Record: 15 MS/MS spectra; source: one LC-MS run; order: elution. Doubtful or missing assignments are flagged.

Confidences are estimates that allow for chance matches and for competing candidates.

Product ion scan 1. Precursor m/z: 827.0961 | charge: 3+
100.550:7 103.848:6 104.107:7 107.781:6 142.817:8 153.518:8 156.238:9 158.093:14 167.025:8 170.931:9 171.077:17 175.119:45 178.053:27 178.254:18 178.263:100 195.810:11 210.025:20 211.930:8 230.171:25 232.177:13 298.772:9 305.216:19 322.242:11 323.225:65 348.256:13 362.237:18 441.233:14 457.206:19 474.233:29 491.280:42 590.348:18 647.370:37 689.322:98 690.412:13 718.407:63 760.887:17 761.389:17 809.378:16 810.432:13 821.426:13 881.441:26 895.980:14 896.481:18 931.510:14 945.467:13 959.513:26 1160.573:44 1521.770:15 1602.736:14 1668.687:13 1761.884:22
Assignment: [TMTpro]-GEVGAP[Oxidation]GAP[Oxidation]GGK[TMTpro]GDSGAP[Oxidation]GER - weak
Assignments: y1-17 (158.093); int. P[Oxidation]G (171.077); y1 (175.119); tag ion (305.216); b1 (362.237); y4-17 (457.206); y4 (474.233); b2 (491.280); b3 (590.348); b4 (647.370); y7 (689.322); a5 (690.412); b5 (718.407); y13(2+) (760.887); y13(2+) isotope (761.389); precursor-17(3+) (821.426); y16(2+) (881.441); b14(2+) (895.980); b14(2+) isotope (896.481); y18(2+) (945.467); b8 (959.513); y16 (1761.884)

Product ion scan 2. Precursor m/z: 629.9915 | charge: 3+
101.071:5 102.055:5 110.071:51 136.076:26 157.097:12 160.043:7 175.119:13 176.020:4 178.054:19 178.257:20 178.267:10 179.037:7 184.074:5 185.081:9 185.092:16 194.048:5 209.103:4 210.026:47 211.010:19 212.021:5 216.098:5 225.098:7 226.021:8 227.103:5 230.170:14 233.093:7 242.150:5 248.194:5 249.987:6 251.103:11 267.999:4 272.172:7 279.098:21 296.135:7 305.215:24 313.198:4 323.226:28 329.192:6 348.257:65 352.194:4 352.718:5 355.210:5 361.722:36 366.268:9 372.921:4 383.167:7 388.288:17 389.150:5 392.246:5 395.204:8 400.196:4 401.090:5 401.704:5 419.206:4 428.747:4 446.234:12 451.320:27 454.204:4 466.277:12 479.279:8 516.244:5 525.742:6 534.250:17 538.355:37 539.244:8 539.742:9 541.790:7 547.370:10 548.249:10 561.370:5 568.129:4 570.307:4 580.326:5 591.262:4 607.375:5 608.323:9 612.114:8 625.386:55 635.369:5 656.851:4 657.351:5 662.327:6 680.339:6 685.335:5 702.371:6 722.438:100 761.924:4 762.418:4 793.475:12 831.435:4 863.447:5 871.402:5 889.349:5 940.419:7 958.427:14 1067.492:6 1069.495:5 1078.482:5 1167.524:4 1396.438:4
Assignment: YDSPLHSASHAPSSK[TMTpro] - very strong
Mods: a TMTpro tag on K15
Monoisotopic mass: 1886.9447 Da
Assignments: immonium H (110.071); immonium Y (136.076); a2 (251.103); b2 (279.098); int. HSA (296.135); tag ion (305.215); y3(2+) (313.198); y4-18(2+) (352.718); y4(2+) (361.722); int. HSAS (383.167); y1 (451.320); y2 (538.355); b10-18(2+) (539.244); b10-18(2+) isotope (539.742); b10(2+) (548.249); y3-18 (607.375); y3 (625.386); y10(2+) (656.851); y10(2+) isotope (657.351); y4 (722.438); y12(2+) (761.924); y5 (793.475); b8 (871.402); b9-18 (940.419); b9 (958.427)

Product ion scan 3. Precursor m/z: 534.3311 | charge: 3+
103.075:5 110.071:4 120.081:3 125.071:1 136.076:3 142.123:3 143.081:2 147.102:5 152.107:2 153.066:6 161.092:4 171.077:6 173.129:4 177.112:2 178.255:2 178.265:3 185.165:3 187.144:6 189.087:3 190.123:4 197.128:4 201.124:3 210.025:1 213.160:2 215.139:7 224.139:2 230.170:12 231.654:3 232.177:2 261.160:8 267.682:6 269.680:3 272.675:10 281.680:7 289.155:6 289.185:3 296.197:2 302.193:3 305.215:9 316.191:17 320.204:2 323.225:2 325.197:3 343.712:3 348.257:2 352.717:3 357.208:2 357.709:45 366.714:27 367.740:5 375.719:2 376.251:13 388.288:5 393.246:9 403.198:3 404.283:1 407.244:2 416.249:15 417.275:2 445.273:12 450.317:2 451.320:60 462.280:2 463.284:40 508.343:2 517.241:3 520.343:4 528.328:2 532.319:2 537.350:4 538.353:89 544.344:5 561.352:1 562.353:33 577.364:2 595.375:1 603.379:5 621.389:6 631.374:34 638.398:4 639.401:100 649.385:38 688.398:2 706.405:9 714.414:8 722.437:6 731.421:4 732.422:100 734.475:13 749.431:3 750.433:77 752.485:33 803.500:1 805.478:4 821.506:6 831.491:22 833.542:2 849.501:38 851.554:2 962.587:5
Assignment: [TMTpro]-ASVSTVLTSK[TMTpro] - very strong
Mods: a TMTpro tag on the N-terminus and a TMTpro tag on K10
Monoisotopic mass: 1599.9693 Da
Cleavage: one end was not made by the enzyme
Assignments: int. ST-28 (161.092); int. ST-18 (171.077); int. TV-28 (173.129); int. VL-28 (185.165); int. LT-28 (187.144); int. ST (189.087); int. LT-18 (197.128); int. TV (201.124); int. VL (213.160); int. LT (215.139); y2(2+) (269.680); tag ion (305.215); y3(2+) (320.204); a1 (348.257); y4-18(2+) (367.740); b1 (376.251); y5-18(2+) (417.275); b2-18 (445.273); y1 (451.320); b2 (463.284); y2-18 (520.343); precursor-18(3+) (528.328); y2 (538.353); b3-18 (544.344); b3 (562.353); y3-18 (621.389); b4-18 (631.374); y3 (639.401); b4 (649.385); a5 (722.437); b5-18 (732.422); y4-18 (734.475); b5 (750.433); y4 (752.485); a6 (821.506); b6-18 (831.491); y5-18 (833.542); b6 (849.501); y5 (851.554); b7 (962.587)

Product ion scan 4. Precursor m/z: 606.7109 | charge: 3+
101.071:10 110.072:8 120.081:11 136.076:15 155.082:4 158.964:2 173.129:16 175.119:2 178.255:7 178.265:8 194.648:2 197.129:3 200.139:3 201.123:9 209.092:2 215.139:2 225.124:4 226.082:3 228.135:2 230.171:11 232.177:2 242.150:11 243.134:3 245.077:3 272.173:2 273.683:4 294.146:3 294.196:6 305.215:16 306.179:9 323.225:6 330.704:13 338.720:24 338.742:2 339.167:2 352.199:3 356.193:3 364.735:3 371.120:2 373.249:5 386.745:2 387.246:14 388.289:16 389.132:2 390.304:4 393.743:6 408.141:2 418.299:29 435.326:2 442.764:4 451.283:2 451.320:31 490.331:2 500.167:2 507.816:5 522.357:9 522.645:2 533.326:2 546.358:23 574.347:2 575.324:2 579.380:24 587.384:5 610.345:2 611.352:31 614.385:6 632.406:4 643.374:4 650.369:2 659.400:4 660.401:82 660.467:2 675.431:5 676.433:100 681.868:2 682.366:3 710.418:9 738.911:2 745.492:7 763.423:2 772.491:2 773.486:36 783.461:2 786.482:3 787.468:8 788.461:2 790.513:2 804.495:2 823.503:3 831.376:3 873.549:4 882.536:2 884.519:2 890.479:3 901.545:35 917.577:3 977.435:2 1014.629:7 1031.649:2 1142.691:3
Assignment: [TMTpro]-LQNLQLQPGK[TMTpro]A - very strong
Mods: a TMTpro tag on the N-terminus and a TMTpro tag on K10
Monoisotopic mass: 1817.1020 Da
Cleavage: one end was not made by the enzyme
Assignments: immonium Q (101.071); int. PG (155.082); int. NL-28 (200.139); int. NL (228.135); int. LQ (242.150); tag ion (305.215); y4(2+) (338.720); int. QNL (356.193); a1 (390.304); b1 (418.299); int. GK[TMTpro] (490.331); y2 (522.357); b2 (546.358); y3 (579.380); int. PGK[TMTpro] (587.384); a3 (632.406); b3-17 (643.374); y4-17 (659.400); b3 (660.401); y4 (676.433); a4 (745.492); b4 (773.486); y5-17 (787.468); y5 (804.495); a5 (873.549); b5-17 (884.519); b5 (901.545); y6 (917.577); b6 (1014.629); b7 (1142.691)

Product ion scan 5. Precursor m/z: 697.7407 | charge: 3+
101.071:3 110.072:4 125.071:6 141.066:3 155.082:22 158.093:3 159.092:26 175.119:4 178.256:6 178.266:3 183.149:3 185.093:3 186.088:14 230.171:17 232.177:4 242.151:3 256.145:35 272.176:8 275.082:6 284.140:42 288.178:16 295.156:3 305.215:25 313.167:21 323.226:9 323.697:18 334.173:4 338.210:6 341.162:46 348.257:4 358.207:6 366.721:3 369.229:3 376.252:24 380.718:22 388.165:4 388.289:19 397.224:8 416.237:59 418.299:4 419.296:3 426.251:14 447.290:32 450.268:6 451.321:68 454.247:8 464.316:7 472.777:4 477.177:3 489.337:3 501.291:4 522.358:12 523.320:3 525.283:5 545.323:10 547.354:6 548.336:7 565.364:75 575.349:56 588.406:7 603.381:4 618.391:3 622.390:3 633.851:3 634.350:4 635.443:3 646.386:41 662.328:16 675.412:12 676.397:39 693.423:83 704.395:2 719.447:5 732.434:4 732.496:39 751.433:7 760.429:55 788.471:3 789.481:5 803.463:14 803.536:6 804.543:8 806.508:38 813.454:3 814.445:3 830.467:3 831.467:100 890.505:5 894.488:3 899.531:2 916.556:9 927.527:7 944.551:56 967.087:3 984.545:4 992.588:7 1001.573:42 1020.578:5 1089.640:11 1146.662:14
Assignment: [TMTpro]-LNGGGQIMLNSLHK[TMTpro] isolated at M+1 - weak
Assignments: immonium Q (101.071); immonium H (110.072); tag ion (305.215); b1 (418.299); y1 (451.321); y11(3+) (501.291); a4 (618.391); b4 (646.386); y11(2+) (751.433); b6-18 (813.454); b6-17 (814.445); b6 (831.467); a7 (916.556); b7-17 (927.527); b7 (944.551); y7 (1146.662)

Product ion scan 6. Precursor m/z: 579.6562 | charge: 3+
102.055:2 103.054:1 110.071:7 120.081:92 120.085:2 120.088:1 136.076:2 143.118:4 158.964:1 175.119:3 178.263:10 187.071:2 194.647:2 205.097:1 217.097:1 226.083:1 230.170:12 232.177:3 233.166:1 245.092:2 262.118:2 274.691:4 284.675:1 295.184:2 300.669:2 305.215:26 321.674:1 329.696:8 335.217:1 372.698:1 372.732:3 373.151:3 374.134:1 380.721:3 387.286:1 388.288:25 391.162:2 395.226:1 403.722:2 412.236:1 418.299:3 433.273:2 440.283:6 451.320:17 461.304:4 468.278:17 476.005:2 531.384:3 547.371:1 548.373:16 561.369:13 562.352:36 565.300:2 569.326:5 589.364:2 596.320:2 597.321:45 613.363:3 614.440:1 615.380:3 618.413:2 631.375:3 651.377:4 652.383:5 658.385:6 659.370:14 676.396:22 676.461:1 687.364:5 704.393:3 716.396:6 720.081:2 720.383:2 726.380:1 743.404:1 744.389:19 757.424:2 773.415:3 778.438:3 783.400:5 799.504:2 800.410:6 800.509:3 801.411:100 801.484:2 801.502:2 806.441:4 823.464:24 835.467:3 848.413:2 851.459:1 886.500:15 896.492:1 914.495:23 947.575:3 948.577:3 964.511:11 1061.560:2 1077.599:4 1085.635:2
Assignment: [TMTpro]-YEFGIFN[Ammonia-loss]QK[TMTpro] - weak; or [TMTpro]-YEFGIFNQ[Ammonia-loss]K[TMTpro] - very weak
Localization is not certain.
Assignments, assuming the first: immonium E (102.055); immonium F (120.081); immonium Y (136.076); int. FG (205.097); int. FN[Ammonia-loss]-28 (217.097); int. N[Ammonia-loss]Q (226.083); int. FN[Ammonia-loss] (245.092); tag ion (305.215); int. FN[Ammonia-loss]Q (373.151); y4-17(2+) (403.722); y4(2+) (412.236); a1 (440.283); y1 (451.320); b1 (468.278); y2-18 (561.369); y2-17 (562.352); a2 (569.326); b2 (597.321); y3-18 (658.385); y3-17 (659.370); y3 (676.396); a3 (716.396); b3-18 (726.380); b3 (744.389); a4 (773.415); b4-18 (783.400); b4 (801.411); y4-17 (806.441); y4 (823.464); a5 (886.500); b5-18 (896.492); b5 (914.495); b6 (1061.560)

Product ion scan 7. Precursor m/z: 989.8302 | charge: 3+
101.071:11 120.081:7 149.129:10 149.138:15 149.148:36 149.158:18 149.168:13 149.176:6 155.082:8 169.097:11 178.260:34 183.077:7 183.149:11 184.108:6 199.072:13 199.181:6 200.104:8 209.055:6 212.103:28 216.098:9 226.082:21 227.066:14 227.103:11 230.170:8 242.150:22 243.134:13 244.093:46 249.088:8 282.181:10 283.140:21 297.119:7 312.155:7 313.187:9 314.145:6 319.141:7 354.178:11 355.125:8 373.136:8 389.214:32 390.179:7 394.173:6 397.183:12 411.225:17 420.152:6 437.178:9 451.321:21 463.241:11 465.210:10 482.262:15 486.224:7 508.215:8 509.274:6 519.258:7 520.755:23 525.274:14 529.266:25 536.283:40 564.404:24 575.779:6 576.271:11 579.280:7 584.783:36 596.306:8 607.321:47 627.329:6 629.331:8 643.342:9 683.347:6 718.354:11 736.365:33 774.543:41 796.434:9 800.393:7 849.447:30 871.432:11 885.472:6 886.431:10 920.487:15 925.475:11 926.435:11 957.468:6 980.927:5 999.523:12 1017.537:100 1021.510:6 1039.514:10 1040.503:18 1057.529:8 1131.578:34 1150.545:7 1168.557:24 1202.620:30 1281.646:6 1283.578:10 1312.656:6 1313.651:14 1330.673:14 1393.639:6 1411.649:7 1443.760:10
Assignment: unidentified

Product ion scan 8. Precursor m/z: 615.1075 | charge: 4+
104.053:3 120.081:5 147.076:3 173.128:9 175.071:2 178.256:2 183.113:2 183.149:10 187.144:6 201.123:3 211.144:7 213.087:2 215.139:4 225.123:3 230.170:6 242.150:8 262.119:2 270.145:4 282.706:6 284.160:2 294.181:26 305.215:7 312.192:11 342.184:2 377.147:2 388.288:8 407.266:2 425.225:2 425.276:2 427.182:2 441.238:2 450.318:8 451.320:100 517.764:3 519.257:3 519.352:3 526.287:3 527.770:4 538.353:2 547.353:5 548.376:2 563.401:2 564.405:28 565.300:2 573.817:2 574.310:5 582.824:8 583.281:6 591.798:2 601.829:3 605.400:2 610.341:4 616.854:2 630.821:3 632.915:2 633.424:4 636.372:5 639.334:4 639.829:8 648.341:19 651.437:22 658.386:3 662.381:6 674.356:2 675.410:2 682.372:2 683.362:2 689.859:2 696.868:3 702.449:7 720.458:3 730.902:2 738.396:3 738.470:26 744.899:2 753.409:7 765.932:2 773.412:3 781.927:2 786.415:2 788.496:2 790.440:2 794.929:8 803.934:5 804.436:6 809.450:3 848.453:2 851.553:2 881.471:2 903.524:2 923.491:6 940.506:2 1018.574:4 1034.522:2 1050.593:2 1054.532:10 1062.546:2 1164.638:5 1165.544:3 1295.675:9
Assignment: LQGGK[TMTpro]DFNMPLTISSLK[TMTpro] - very strong
Mods: a TMTpro tag on K5 and a TMTpro tag on K17
Monoisotopic mass: 2456.3958 Da
Assignments: immonium M (104.053); immonium F (120.081); int. SS-28 (147.076); int. IS-28 (173.128); int. SS (175.071); int. IS-18 (183.113); int. PL-28 (183.149); int. LT-28 (187.144); int. IS (201.123); int. PL (211.144); int. LT (215.139); b2-17 (225.123); b2 (242.150); int. FN (262.119); y2(2+) (282.706); int. PLT-18 (294.181); tag ion (305.215); int. PLT (312.192); int. MPL (342.184); int. DFN (377.147); int. PLTI (425.276); y1 (451.320); int. GGK[TMTpro] (547.353); y2 (564.405); b8-18(2+) (573.817); b8-17(2+) (574.310); b8(2+) (582.824); y3-18 (633.424); b9-18(2+) (639.334); b9-17(2+) (639.829); b9(2+) (648.341); y3 (651.437); int. GGK[TMTpro]D (662.381); int. QGGK[TMTpro] (675.410); b10(2+) (696.868); y4-18 (720.458); y4 (738.470); b11-17(2+) (744.899); b11(2+) (753.409); b5 (788.496); b12-18(2+) (794.929); b12(2+) (803.934); b12(2+) isotope (804.436); int. K[TMTpro]DFN (809.450); y5 (851.553); b6 (903.524); b7 (1050.593); b8 (1164.638); b9 (1295.675)

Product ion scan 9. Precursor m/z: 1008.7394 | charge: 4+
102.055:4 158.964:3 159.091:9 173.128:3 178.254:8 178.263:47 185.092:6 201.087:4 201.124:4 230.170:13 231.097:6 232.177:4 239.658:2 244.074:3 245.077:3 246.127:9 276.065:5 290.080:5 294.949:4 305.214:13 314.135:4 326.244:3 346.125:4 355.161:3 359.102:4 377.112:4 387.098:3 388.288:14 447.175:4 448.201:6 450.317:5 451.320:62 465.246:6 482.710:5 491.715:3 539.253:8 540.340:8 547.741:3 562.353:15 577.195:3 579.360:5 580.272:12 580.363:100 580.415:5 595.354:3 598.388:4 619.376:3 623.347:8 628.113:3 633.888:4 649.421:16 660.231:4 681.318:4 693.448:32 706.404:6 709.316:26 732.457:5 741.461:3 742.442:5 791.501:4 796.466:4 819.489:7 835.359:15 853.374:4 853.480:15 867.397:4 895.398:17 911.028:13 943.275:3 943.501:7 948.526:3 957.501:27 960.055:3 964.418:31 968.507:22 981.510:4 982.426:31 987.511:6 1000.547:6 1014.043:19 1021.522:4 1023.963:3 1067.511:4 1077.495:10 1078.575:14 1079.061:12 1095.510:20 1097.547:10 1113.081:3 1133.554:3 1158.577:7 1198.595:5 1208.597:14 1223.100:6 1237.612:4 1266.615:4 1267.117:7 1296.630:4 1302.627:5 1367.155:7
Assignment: [TMTpro]-C[Carbamidomethyl]DEWSIISEGK[TMTpro]IEC[Carbamidomethyl]ESAETTEDC[Carbamidomethyl]IEK[TMTpro] isolated at M+1 - very strong
Mods: a TMTpro tag on the N-terminus, carbamidomethylation on C1, a TMTpro tag on K11, carbamidomethylation on C14, carbamidomethylation on C23 and a TMTpro tag on K26
Monoisotopic mass: 4029.9315 Da
Assignments: immonium E (102.055); immonium W (159.091); int. SI-28 (173.128); int. AE (201.087); int. SI (201.124); int. ET (231.097); int. DE (245.077); int. DC[Carbamidomethyl] (276.065); int. EC[Carbamidomethyl] (290.080); tag ion (305.214); int. TED (346.125); int. C[Carbamidomethyl]ES-18 (359.102); int. C[Carbamidomethyl]ES (377.112); int. TTED (447.175); y1 (451.320); b1 (465.246); y2-18 (562.353); b2 (580.272); y2 (580.363); int. EGK[TMTpro] (619.376); a3 (681.318); y3 (693.448); int. SEGK[TMTpro] (706.404); b3 (709.316); int. EGK[TMTpro]I (732.457); y4 (853.480); a4 (867.397); b4 (895.398); b11(2+) (957.501); b5-18 (964.418); y5 (968.507); b5 (982.426); b12(2+) (1014.043); a6 (1067.511); b6-18 (1077.495); b6 (1095.510); y6 (1097.547); b14(2+) (1158.577); y7 (1198.595); b7 (1208.597); b15(2+) (1223.100); b16(2+) (1266.615); y16-17(2+) (1267.117)

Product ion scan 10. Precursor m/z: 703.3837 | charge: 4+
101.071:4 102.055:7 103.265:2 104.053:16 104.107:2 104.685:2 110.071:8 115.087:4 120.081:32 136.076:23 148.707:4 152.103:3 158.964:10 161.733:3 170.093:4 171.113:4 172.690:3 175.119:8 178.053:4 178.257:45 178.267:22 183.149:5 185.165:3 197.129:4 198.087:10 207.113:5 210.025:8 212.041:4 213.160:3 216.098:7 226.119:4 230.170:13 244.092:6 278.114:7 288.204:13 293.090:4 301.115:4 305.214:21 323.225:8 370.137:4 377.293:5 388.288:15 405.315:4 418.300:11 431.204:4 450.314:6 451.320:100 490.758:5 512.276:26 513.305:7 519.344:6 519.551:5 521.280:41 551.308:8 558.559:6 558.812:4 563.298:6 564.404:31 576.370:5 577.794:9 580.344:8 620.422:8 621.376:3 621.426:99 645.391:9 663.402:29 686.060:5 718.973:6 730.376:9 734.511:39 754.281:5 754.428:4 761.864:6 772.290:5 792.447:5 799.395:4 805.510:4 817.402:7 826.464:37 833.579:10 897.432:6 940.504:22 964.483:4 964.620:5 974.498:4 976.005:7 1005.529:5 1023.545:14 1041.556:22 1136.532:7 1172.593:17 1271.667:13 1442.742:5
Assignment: [TMTpro]-LTGSYNTMVGNNEGSM[Oxidation]VLGLK[TMTpro] isolated at M+1 - moderate
Assignments: immonium E (102.055); immonium M (104.053); immonium Y (136.076); int. LG (171.113); int. VL-28 (185.165); int. NT-18 (198.087); int. VL (213.160); int. NT (216.098); int. NE (244.092); int. YN (278.114); int. NEG (301.115); tag ion (305.214); b1 (418.300); y1 (451.320); b2 (519.344); y2 (564.404); b3 (576.370); y3 (621.426); b4-18 (645.391); b4 (663.402); y4 (734.511); b5 (826.464); y5 (833.579); b6 (940.504); b7-18 (1023.545); b7 (1041.556); b8 (1172.593); b9 (1271.667); b11 (1442.742)

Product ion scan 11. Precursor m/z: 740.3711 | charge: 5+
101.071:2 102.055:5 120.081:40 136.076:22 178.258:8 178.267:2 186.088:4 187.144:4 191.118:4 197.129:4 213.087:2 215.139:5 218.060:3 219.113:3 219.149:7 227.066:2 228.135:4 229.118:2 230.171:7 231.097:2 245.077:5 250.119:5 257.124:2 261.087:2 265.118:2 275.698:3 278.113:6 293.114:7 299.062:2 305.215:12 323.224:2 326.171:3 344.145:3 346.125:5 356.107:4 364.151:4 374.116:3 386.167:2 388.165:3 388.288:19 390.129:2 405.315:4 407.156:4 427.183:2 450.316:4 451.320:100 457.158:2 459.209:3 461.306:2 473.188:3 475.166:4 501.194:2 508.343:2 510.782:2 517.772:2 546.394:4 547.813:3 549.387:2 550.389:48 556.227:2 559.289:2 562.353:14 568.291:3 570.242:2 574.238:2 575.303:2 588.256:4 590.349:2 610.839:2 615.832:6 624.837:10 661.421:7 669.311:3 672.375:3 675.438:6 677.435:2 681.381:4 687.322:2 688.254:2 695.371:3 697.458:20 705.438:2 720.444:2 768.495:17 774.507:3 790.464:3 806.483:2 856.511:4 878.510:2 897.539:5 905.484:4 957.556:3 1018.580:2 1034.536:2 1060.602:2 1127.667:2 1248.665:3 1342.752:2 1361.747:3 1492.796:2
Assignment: LTEDEVEK[TMTpro]LMAGQEDSNGC[Carbamidomethyl]INYEAFVK[TMTpro] - very strong
Mods: a TMTpro tag on K8, carbamidomethylation on C19 and a TMTpro tag on K27
Monoisotopic mass: 3696.8148 Da
Assignments: immonium Q (101.071); immonium E (102.055); immonium F (120.081); immonium Y (136.076); int. GQ (186.088); a2 (187.144); int. AF-28 (191.118); b2-18 (197.129); int. TE-18 (213.087); b2 (215.139); int. GC[Carbamidomethyl] (218.060); int. AF (219.113); int. ED-18 (227.066); int. IN (228.135); int. EV (229.118); int. TE (231.097); int. ED (245.077); int. NY-28 (250.119); int. AGQ (257.124); int. YE-28 (265.118); y2(2+) (275.698); int. NY (278.113); int. YE (293.114); tag ion (305.215); b3-18 (326.171); int. DEV (344.145); int. TED (346.125); int. YEA (364.151); int. AGQE (386.167); int. C[Carbamidomethyl]IN (388.165); int. NYE (407.156); y1 (451.320); b4 (459.209); int. EDEV (473.188); int. TEDE (475.166); int. K[TMTpro]L (546.394); y2 (550.389); int. EK[TMTpro] (562.353); b5-18 (570.242); b5 (588.256); b8-18(2+) (615.832); b8(2+) (624.837); int. VEK[TMTpro] (661.421); b6-18 (669.311); b9-18(2+) (672.375); int. EK[TMTpro]L (675.438); int. K[TMTpro]LM (677.435); b9(2+) (681.381); b6 (687.322); y3 (697.458); y4 (768.495); int. VEK[TMTpro]L (774.507); int. EVEK[TMTpro] (790.464); int. EK[TMTpro]LM (806.483); y5 (897.539); y6 (1060.602); b8 (1248.665); b9 (1361.747); b10 (1492.796)

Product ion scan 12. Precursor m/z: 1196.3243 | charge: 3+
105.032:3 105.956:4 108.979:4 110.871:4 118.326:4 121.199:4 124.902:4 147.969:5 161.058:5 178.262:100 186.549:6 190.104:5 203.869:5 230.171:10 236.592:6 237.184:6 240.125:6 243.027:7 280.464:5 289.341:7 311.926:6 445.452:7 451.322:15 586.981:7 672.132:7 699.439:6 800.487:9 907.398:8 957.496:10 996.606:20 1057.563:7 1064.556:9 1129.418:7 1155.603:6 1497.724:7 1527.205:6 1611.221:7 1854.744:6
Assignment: [TMTpro]-NEDEDSPNK[TMTpro]LYTLVTYVPVTTFK[TMTpro] isolated at M+1 - strong
Mods: a TMTpro tag on the N-terminus, a TMTpro tag on K9 and a TMTpro tag on K23
Monoisotopic mass: 3584.9436 Da
Assignments: y1 (451.322); y3 (699.439); y4 (800.487); b5 (907.398); b11(2+) (957.496); y6 (996.606); b13(2+) (1064.556); b15-18(2+) (1155.603)

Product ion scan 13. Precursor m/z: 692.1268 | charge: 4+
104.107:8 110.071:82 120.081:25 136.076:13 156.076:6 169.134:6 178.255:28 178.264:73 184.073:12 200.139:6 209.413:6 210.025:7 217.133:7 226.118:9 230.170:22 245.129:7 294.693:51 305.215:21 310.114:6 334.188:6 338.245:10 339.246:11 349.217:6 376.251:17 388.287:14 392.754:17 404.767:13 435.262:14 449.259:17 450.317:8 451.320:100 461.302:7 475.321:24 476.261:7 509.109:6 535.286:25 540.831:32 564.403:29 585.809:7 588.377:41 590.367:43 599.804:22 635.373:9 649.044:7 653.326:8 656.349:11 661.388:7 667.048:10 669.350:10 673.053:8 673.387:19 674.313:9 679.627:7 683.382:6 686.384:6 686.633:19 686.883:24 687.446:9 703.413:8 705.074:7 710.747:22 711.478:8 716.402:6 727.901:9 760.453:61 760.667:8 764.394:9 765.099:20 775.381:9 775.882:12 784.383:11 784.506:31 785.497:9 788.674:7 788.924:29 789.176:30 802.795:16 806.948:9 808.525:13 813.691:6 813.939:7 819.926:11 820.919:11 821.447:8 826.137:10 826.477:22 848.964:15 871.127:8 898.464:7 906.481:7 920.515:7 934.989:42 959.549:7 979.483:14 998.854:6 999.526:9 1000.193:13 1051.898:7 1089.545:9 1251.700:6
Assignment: no peptide assigned

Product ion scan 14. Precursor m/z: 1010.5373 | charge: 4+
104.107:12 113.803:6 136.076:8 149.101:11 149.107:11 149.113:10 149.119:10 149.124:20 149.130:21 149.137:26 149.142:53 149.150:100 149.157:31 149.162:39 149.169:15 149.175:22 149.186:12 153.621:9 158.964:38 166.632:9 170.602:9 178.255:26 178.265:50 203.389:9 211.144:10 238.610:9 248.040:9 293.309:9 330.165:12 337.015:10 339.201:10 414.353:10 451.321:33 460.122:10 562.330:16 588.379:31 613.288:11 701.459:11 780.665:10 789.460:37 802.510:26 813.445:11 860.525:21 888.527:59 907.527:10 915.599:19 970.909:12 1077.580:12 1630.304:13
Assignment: [TMTpro]-WALGGVPLQC[Carbamidomethyl]N[Deamidated]EM[Oxidation]NDITVEQGTLYLLTLHK[TMTpro] - very weak; or [TMTpro]-WALGGVPLQC[Carbamidomethyl]NEM[Oxidation]N[Deamidated]DITVEQGTLYLLTLHK[TMTpro] - very weak; or [TMTpro]-WALGGVPLQC[Carbamidomethyl]NEM[Oxidation]NDITVEQGTLYLLTLHK[TMTpro] isolated at M+1 - very weak; or [TMTpro]-WALGGVPLQ[Deamidated]C[Carbamidomethyl]NEM[Oxidation]NDITVEQGTLYLLTLHK[TMTpro] - very weak
The extra dalton could be deamidation or an isotope peak.
Assignments, assuming the first: immonium Y (136.076); int. DIT (330.165); int. PLQ (339.201); y1 (451.321); b2 (562.330); y2 (588.379); y3 (701.459); b5 (789.460); y4 (802.510); b6 (888.527); y5 (915.599)

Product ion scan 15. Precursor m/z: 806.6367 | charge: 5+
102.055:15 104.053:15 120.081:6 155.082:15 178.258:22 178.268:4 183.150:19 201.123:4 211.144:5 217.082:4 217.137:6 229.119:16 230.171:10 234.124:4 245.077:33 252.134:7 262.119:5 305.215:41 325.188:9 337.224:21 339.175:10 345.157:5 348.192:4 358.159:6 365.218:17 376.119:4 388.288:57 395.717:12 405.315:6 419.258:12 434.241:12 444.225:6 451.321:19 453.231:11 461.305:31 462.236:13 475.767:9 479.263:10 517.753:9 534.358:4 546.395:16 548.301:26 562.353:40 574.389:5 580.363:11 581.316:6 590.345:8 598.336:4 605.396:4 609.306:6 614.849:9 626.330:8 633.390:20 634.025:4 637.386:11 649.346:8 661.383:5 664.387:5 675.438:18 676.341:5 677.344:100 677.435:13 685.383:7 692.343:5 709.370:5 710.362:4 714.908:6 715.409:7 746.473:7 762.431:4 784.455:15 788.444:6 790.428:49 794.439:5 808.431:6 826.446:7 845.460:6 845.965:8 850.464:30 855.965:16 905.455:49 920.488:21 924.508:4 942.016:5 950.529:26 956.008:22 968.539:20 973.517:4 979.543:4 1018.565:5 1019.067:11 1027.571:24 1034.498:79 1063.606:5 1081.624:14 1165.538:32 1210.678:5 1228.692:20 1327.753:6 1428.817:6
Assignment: [TMTpro]-NEEIDEMIK[TMTpro]EAPGPINFTVFLTM[Oxidation]FGEK[TMTpro] isolated at M+1 - moderate; or [TMTpro]-NEEIDEMIK[TMTpro]EAP[Oxidation]GPINFTVFLTMFGEK[TMTpro] isolated at M+1 - very weak
Localization is not certain.
Assignments, assuming the first: immonium E (102.055); immonium M (104.053); immonium F (120.081); int. PGP (252.134); tag ion (305.215); int. PIN (325.188); int. FTV (348.192); int. EID (358.159); int. PGPI (365.218); int. DEM (376.119); b1 (419.258); y1 (451.321); int. NFTV (462.236); int. PGPIN (479.263); b2 (548.301); y2-18 (562.353); y2 (580.363); int. PGPINF (626.330); int. K[TMTpro]EA (633.390); y3 (637.386); a3 (649.346); int. IK[TMTpro]E (675.438); b3 (677.344); int. MIK[TMTpro] (677.435); int. IK[TMTpro]EA (746.473); a4 (762.431); y4 (784.455); b4 (790.428); b9(2+) (855.965); b5 (905.455); b10(2+) (920.488); b11(2+) (956.008); y6-64 (968.539); y14-18(2+) (973.517); b6 (1034.498); y7-64 (1081.624); b7 (1165.538); y8-64 (1228.692); y9-64 (1327.753); y10-64 (1428.817)

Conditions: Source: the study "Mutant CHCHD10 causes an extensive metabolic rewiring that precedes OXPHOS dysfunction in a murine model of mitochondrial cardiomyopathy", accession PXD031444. The material is from Mus musculus. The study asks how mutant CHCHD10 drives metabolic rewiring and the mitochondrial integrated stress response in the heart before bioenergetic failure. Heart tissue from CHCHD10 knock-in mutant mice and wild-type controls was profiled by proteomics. Conditions of this sample: material: heart. Digested with trypsin. Mass spectrometer: Orbitrap Fusion Lumos. Fragmentation method: HCD.